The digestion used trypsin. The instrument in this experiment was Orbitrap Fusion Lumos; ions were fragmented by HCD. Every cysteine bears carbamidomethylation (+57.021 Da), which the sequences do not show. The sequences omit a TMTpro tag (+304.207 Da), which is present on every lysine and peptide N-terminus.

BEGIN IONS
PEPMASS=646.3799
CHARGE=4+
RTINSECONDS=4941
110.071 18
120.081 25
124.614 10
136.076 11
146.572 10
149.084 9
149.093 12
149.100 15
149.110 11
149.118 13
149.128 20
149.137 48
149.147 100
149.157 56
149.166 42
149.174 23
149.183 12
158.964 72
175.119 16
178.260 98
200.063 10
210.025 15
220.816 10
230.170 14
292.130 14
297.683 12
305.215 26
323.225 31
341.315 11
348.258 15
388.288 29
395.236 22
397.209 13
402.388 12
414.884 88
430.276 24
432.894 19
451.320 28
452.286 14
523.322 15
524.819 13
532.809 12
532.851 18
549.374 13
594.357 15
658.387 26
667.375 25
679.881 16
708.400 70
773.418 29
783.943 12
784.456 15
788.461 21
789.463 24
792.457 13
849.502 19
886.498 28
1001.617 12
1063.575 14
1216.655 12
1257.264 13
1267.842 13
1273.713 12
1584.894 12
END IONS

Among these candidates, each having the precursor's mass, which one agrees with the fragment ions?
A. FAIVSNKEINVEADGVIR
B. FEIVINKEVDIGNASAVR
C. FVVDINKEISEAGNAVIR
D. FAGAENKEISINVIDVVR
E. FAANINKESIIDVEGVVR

Option E, FAANINKESIIDVEGVVR.

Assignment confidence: near certain
Fragment matches: immonium F at 120.081, y1 at 175.119, tag ion at 305.215, y4 at 430.276, b1 at 452.286, b2 at 523.322, b3 at 594.357, y6 at 658.387, b4 at 708.400, y7 at 773.418, b9-NH3^2 at 783.943, b9^2 at 792.457, y8 at 886.498